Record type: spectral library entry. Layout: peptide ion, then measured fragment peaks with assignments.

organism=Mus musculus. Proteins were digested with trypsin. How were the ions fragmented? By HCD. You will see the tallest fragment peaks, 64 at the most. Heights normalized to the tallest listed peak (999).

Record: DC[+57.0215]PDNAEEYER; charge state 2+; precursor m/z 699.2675
110.072 | 115 / 129.102 | 139 / 133.043 | 44 "imm(C(cam))" / 133.061 | 809 / 136.076 | 115 "imm(Y)" / 147.113 | 95 / 159.076 | 154 / 175.119 | 257 "y1" / 183.112 | 53 / 183.149 | 52
185.093 | 71 "int. PD-28" / 201.124 | 108 / 211.144 | 39 / 213.086 | 150 "int. PD" / 216.588 | 159 / 229.119 | 56 / 234.054 | 58 / 242.012 | 62 / 244.165 | 94 / 246.133 | 72
248.069 | 195 "a2" / 249.160 | 50 / 259.037 | 159 / 276.064 | 342 "b2" / 282.180 | 71 / 303.178 | 88 / 304.161 | 56 "y2" / 327.129 | 118 "int. PDN" / 398.167 | 74 "int. PDNA" / 456.208 | 85
467.222 | 95 "y3" / 513.217 | 39 "y8^2+" / 550.279 | 62 / 553.230 | 86 "y9-17^2+" / 561.737 | 443 "y9^2+" / 585.375 | 495 / 585.791 | 64 / 596.265 | 137 "y4" / 626.799 | 41 / 634.327 | 38
660.307 | 53 / 681.306 | 108 / 689.808 | 38 / 690.322 | 47 / 690.844 | 48 / 725.305 | 211 "y5" / 772.348 | 49 / 796.350 | 160 "y6" / 821.362 | 40 / 889.410 | 153
893.361 | 53 "y7-17" / 910.388 | 351 "y7" / 935.414 | 70 / 1002.485 | 42 / 1008.379 | 54 "y8-17" / 1025.405 | 197 "y8" / 1036.385 | 53 / 1098.482 | 85 / 1099.550 | 151 / 1104.465 | 48 "y9-18"
1105.448 | 73 "y9-17" / 1122.471 | 999 "y9" / 1124.455 | 56 / 1284.593 | 44
Confidence: 0.99

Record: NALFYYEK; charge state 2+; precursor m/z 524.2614
84.045 | 105 "imm(E-18)" / 84.081 | 239 "imm(K-17)" / 86.097 | 976 "imm(L/I)" / 87.056 | 111 "a1" / 88.040 | 211 / 102.055 | 108 "imm(E)" / 110.072 | 118 / 113.072 | 104 / 120.081 | 391 "imm(F)" / 123.117 | 206
128.107 | 164 / 129.066 | 216 / 129.102 | 352 "y1-18" / 130.086 | 128 "y1-17" / 136.076 | 377 "imm(Y)" / 141.066 | 339 / 147.113 | 288 "y1" / 157.133 | 82 / 158.092 | 999 "a2" / 159.093 | 82
175.119 | 316 / 185.165 | 138 / 186.087 | 520 "b2" / 195.113 | 77 / 200.139 | 170 / 201.123 | 77 / 202.107 | 379 / 233.165 | 123 "int. LF-28" / 237.125 | 68 / 240.134 | 157
244.073 | 119 / 255.145 | 95 / 258.144 | 201 "y2-18" / 261.159 | 148 "int. LF" / 265.118 | 117 "int. YE-28" / 268.165 | 69 / 272.070 | 202 / 272.171 | 419 / 276.154 | 212 "y2" / 282.146 | 80 "b3-17"
283.145 | 124 "int. FY-28" / 284.186 | 79 / 285.184 | 73 / 293.113 | 84 "int. YE" / 299.138 | 78 "int. YY-28" / 299.172 | 246 "b3" / 311.138 | 170 "int. FY" / 324.217 | 74 / 327.133 | 76 "int. YY" / 342.180 | 67
343.106 | 95 / 424.220 | 112 "int. LFY" / 439.218 | 348 "y3" / 458.138 | 146 / 458.252 | 210 / 507.235 | 77 / 571.336 | 190 / 602.281 | 262 "y4" / 678.339 | 234 / 686.360 | 120
749.351 | 311 "y5" / 757.401 | 171 / 862.431 | 196 "y6" / 943.459 | 69
Confidence: 0.99

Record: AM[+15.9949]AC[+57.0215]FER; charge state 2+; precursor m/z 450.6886
70.066 | 155 / 72.081 | 196 / 74.061 | 69 / 84.045 | 58 "imm(E-18)" / 84.081 | 232 / 86.097 | 370 / 91.058 | 33 / 101.071 | 40 / 102.055 | 42 "imm(E)" / 110.072 | 230
112.087 | 66 "imm(R-17)" / 115.086 | 33 / 120.081 | 195 "imm(F)" / 127.086 | 127 / 129.102 | 404 / 130.086 | 224 / 136.076 | 230 / 138.055 | 774 / 147.113 | 400 / 152.082 | 239
155.081 | 185 "b2-64" / 158.092 | 82 "y1-17" / 175.119 | 504 "y1" / 185.165 | 41 / 197.128 | 47 / 201.123 | 42 / 202.054 | 171 / 209.139 | 37 / 213.087 | 64 / 215.139 | 91
218.149 | 94 / 219.080 | 158 "b2" / 226.119 | 56 "b3-64" / 233.164 | 83 / 237.135 | 66 / 243.134 | 31 / 255.145 | 48 / 258.144 | 36 / 260.197 | 32 / 261.157 | 49
261.199 | 39 / 272.172 | 999 / 277.092 | 88 / 283.146 | 112 / 290.116 | 34 "b3" / 295.104 | 60 / 304.161 | 57 "y2" / 324.676 | 40 / 351.174 | 44 / 362.026 | 61
363.023 | 67 / 364.023 | 85 / 383.169 | 96 / 386.247 | 128 / 418.688 | 165 "parent-64^2+" / 420.208 | 38 / 441.753 | 72 / 496.287 | 36 / 611.257 | 75 "y4" / 612.201 | 42
630.213 | 98 / 639.285 | 44 / 682.299 | 306 "y5" / 727.407 | 33
Confidence: 0.95

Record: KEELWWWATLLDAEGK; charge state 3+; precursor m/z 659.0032
136.075 | 117 / 147.113 | 126 "y1" / 159.091 | 379 "imm(W)" / 169.133 | 65 / 175.118 | 172 / 183.149 | 158 / 187.143 | 79 / 197.128 | 79 / 201.123 | 104 / 204.134 | 98 "y2"
211.144 | 319 / 215.139 | 96 / 218.151 | 62 / 225.123 | 124 / 233.162 | 62 / 241.155 | 69 / 243.133 | 999 / 243.160 | 63 / 253.118 | 92 / 253.190 | 62
260.197 | 78 / 268.165 | 70 / 271.128 | 724 / 274.103 | 68 / 276.132 | 69 / 300.156 | 66 / 302.796 | 61 / 324.227 | 64 / 356.217 | 94 / 384.213 | 150
397.207 | 87 / 420.255 | 78 / 446.260 | 70 / 458.224 | 71 / 460.272 | 86 / 497.293 | 242 / 517.300 | 64 / 519.240 | 99 "y5" / 545.318 | 88 / 632.322 | 165 "y6"
656.398 | 323 / 657.400 | 430 / 686.343 | 96 "b5" / 703.354 | 69 / 717.408 | 126 / 741.422 | 154 / 742.442 | 59 / 745.400 | 108 "y7" / 767.440 | 147 / 784.457 | 69
785.450 | 81 / 846.451 | 163 "y8" / 848.440 | 64 / 856.444 | 69 / 864.474 | 59 / 872.428 | 158 "b6" / 917.486 | 127 "y9" / 931.523 | 217 / 932.523 | 508 / 963.467 | 127
993.584 | 406 / 994.576 | 122 / 1045.601 | 182 / 1107.575 | 65
Confidence: 0.99